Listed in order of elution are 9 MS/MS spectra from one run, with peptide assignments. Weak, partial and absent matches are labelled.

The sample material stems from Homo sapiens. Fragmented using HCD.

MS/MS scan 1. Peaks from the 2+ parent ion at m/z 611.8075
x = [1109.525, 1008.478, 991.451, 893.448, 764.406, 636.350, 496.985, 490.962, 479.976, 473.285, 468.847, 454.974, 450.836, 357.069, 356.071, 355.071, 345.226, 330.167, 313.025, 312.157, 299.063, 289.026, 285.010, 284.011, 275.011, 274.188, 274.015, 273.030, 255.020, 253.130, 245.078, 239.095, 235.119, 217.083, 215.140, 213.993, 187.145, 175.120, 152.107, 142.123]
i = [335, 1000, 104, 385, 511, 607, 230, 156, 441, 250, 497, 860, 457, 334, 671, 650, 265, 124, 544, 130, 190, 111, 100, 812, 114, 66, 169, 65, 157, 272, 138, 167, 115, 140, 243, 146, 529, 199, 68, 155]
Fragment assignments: 175.120 -> y1, 274.188 -> y2, 345.226 -> y3, 473.285 -> y4, 636.350 -> y5, 764.406 -> y6, 893.448 -> y7, 1008.478 -> y8, 1109.525 -> y9, 215.140 -> b2, 330.167 -> b3, 991.451 -> y8-NH3, 312.157 -> b3-H2O, 187.145 -> a2
Rank 1: LTDEQYQAVR - 99%

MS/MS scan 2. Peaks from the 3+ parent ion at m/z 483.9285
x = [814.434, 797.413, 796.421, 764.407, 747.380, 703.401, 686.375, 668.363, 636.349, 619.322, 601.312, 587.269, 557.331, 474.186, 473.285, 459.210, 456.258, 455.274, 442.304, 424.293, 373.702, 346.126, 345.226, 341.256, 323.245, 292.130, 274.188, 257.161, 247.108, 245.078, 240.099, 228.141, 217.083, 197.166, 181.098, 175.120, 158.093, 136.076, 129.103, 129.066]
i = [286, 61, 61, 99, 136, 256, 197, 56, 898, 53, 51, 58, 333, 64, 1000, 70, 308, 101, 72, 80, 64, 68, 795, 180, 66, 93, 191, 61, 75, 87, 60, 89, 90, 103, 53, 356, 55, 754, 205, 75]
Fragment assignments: 175.120 -> y1, 274.188 -> y2, 345.226 -> y3, 473.285 -> y4, 636.349 -> y5, 764.407 -> y6, 341.256 -> b3, 442.304 -> b4, 557.331 -> b5, 686.375 -> b6, 814.434 -> b7, 158.093 -> y1-NH3, 257.161 -> y2-NH3, 455.274 -> y4-H2O, 456.258 -> y4-NH3, 619.322 -> y5-NH3, 747.380 -> y6-NH3, 323.245 -> b3-H2O, 424.293 -> b4-H2O, 668.363 -> b6-H2O, 796.421 -> b7-H2O, 797.413 -> b7-NH3, 217.083 -> internal-TD, 245.078 -> internal-DE, 292.130 -> internal-QY, 346.126 -> internal-TDE, 459.210 -> internal-LTDE, 474.186 -> internal-TDEQ, 136.076 -> imm. Y
Rank 1: KVLTDEQYQAVR - 99%

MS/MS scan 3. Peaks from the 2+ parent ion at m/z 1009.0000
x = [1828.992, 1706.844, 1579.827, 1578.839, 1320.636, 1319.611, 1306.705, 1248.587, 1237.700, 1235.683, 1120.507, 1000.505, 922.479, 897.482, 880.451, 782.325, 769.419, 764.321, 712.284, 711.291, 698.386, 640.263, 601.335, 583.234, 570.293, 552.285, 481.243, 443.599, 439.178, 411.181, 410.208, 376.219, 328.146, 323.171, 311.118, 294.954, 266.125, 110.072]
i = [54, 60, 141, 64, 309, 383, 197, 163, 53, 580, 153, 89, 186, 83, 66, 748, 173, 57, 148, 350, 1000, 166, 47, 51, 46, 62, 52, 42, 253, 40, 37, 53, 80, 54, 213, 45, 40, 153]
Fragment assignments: 376.219 -> y4, 601.335 -> y6, 698.386 -> y7, 769.419 -> y8, 897.482 -> y9, 1235.683 -> y13, 1306.705 -> y14, 1578.839 -> y18, 640.263 -> b7, 1248.587 -> b14, 1319.611 -> b15, 880.451 -> y9-NH3, 764.321 -> b9-H2O, 1000.505 -> precursor-NH3²⁺, 323.171 -> internal-PPQ, 481.243 -> internal-PPQSA, 110.072 -> imm. H
Rank 1: ATHQ(deam)GSGAAPAGIQAPPQSAAK - 90%

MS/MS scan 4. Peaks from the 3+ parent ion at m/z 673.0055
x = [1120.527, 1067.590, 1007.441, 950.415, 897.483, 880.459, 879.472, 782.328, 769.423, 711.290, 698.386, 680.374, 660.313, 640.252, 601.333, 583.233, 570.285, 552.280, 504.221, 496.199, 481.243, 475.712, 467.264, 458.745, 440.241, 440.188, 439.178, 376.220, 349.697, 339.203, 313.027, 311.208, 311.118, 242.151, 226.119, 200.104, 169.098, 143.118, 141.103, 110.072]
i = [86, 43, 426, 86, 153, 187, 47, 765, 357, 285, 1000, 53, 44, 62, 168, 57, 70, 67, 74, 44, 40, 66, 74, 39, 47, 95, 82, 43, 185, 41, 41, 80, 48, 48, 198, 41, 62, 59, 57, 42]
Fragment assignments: 376.220 -> y4, 601.333 -> y6, 698.386 -> y7, 349.697 -> y7²⁺, 769.423 -> y8, 897.483 -> y9, 1067.590 -> y11, 782.328 -> b9, 950.415 -> b11, 475.712 -> b11²⁺, 1007.441 -> b12, 504.221 -> b12²⁺, 1120.527 -> b13, 660.313 -> b15²⁺, 680.374 -> y7-H2O, 879.472 -> y9-H2O, 880.459 -> y9-NH3, 440.241 -> y9-H2O²⁺, 141.103 -> internal-AP-CO, 169.098 -> internal-AP, 200.104 -> internal-QA, 226.119 -> internal-PQ, 242.151 -> internal-IQ, 339.203 -> internal-PAGI, 110.072 -> imm. H
Rank 1: ATHQ(deam)GSGAAPAGIQAPPQSAAK - 90%

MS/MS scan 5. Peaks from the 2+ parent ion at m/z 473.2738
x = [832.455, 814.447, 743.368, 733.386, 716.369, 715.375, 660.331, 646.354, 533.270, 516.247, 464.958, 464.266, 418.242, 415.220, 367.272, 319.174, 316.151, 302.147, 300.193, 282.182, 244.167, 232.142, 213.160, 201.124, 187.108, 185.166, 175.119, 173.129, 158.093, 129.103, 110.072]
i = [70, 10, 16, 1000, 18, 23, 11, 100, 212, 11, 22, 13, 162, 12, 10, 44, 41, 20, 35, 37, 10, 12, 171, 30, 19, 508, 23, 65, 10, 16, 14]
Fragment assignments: 175.119 -> y1, 232.142 -> y2, 319.174 -> y3, 418.242 -> y4, 533.270 -> y5, 646.354 -> y6, 733.386 -> y7, 832.455 -> y8, 213.160 -> b2, 300.193 -> b3, 158.093 -> y1-NH3, 302.147 -> y3-NH3, 516.247 -> y5-NH3, 715.375 -> y7-H2O, 814.447 -> y8-H2O, 282.182 -> b3-H2O, 185.166 -> a2, 464.266 -> precursor-H2O²⁺, 173.129 -> internal-SL-CO, 187.108 -> internal-VS, 201.124 -> internal-SL, 316.151 -> internal-SLD, 415.220 -> internal-VSLD
Rank 1: LVSLDVSGR - 99%

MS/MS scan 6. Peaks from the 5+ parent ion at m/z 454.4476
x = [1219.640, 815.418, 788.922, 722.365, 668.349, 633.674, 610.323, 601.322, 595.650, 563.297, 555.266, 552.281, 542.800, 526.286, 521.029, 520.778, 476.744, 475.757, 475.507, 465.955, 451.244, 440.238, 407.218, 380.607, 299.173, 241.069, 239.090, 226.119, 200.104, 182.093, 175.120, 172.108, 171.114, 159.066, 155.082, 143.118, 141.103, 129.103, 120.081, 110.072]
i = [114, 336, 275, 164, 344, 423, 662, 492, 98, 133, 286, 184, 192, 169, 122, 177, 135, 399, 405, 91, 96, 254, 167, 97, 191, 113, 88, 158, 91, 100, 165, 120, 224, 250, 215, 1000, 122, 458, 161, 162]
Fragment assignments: 175.120 -> y1, 440.238 -> y3, 555.266 -> y4, 668.349 -> y5, 815.418 -> y6, 476.744 -> y7²⁺, 1219.640 -> y10, 610.323 -> y10²⁺, 407.218 -> y10³⁺, 788.922 -> y14²⁺, 526.286 -> y14³⁺, 601.322 -> y16³⁺, 633.674 -> y17³⁺, 171.114 -> b2, 299.173 -> b3, 143.118 -> a2, 155.082 -> internal-PG, 172.108 -> internal-QA-CO, 200.104 -> internal-QA, 226.119 -> internal-PQ, 552.281 -> internal-PPQSAA, 110.072 -> imm. H, 120.081 -> imm. F
Rank 1: GIQAPPQSAAKPGLHFIDQHR - 99%

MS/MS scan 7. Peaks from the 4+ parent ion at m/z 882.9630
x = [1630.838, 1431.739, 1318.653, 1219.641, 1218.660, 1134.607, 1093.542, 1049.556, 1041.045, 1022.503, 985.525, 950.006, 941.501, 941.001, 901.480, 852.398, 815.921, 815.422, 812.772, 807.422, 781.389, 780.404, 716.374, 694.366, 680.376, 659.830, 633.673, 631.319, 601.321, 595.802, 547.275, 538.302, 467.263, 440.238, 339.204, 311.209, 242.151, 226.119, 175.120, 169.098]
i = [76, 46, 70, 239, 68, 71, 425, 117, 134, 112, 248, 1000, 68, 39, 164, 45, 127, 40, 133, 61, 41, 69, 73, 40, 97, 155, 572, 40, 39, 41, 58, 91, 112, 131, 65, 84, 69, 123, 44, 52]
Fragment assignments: 175.120 -> y1, 440.238 -> y3, 815.422 -> y6, 1219.641 -> y10, 901.480 -> y16²⁺, 601.321 -> y16³⁺, 950.006 -> y17²⁺, 633.673 -> y17³⁺, 985.525 -> y18²⁺, 1049.556 -> y19²⁺, 1134.607 -> y21²⁺, 1218.660 -> y23²⁺, 812.772 -> y23³⁺, 242.151 -> b2, 1022.503 -> b11, 1093.542 -> b12, 547.275 -> b12²⁺, 595.802 -> b13²⁺, 631.319 -> b14²⁺, 1318.653 -> b15, 659.830 -> b15²⁺, 1431.739 -> b16, 716.374 -> b16²⁺, 780.404 -> b17²⁺, 1630.838 -> b18, 815.921 -> b18²⁺, 941.001 -> y17-H2O²⁺, 941.501 -> y17-NH3²⁺, 1041.045 -> y19-NH3²⁺, 467.263 -> b5-H2O, 169.098 -> internal-AP, 226.119 -> internal-PQ, 339.204 -> internal-PAGI, 538.302 -> internal-PAGIQA
Rank 1: LQAATHQGSGAAPAGIQAPPQSAAKPGLHFIDQHR - 90%

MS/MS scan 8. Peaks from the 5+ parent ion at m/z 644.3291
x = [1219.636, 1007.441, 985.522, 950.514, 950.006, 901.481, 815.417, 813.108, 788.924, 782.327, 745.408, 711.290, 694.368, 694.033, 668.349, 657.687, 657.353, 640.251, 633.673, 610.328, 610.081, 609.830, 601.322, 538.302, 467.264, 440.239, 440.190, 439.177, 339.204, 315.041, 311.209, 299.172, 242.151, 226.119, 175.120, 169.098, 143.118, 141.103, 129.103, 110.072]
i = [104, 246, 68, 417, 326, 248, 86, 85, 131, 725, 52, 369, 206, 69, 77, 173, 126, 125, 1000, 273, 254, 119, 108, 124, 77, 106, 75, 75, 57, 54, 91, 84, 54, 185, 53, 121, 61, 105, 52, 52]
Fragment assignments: 175.120 -> y1, 440.239 -> y3, 668.349 -> y5, 815.417 -> y6, 1219.636 -> y10, 610.328 -> y10²⁺, 745.408 -> y13²⁺, 788.924 -> y14²⁺, 901.481 -> y16²⁺, 601.322 -> y16³⁺, 950.006 -> y17²⁺, 633.673 -> y17³⁺, 985.522 -> y18²⁺, 657.353 -> y18³⁺, 141.103 -> internal-AP-CO, 169.098 -> internal-AP, 226.119 -> internal-PQ, 242.151 -> internal-IQ, 299.172 -> internal-GIQ, 339.204 -> internal-PAGI, 467.264 -> internal-PAGIQ, 538.302 -> internal-PAGIQA, 110.072 -> imm. H, 657.687 -> y18³⁺+i, 950.514 -> y17²⁺+i
Rank 1: ATHQ(deam)GSGAAPAGIQAPPQSAAKPGLHFIDQHR - 55%; else ATHQGSGAAPAGIQ(deam)APPQSAAKPGLHFIDQHR - 20%; else ATHQGSGAAPAGIQAPPQSAAKPGLHFIDQHR picked at isotope +1 - 15%

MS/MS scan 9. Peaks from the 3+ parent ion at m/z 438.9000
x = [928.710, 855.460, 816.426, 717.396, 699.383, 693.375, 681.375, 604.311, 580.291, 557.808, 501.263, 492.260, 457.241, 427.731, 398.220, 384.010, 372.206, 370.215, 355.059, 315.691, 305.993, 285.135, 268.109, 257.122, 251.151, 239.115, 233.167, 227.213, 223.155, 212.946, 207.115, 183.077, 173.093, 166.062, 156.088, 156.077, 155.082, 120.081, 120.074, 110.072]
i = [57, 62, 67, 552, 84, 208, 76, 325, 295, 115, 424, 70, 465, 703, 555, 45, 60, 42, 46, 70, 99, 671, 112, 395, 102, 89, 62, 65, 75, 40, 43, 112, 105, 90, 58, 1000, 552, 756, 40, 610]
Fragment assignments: 156.077 -> y1, 257.122 -> y2, 370.215 -> y3, 457.241 -> y4, 604.311 -> y5, 717.396 -> y6, 427.731 -> y7²⁺, 501.263 -> y8²⁺, 557.808 -> y9²⁺, 372.206 -> y9³⁺, 239.115 -> y2-H2O, 699.383 -> y6-H2O, 492.260 -> y8-H2O²⁺, 183.077 -> b2-H2O, 580.291 -> b5-H2O, 693.375 -> b6-H2O, 173.093 -> a2, 223.155 -> internal-HL-CO, 251.151 -> internal-HL, 285.135 -> internal-FH, 398.220 -> internal-LFH, 110.072 -> imm. H, 120.081 -> imm. F
Rank 1: EALFHLFSLTH - 99%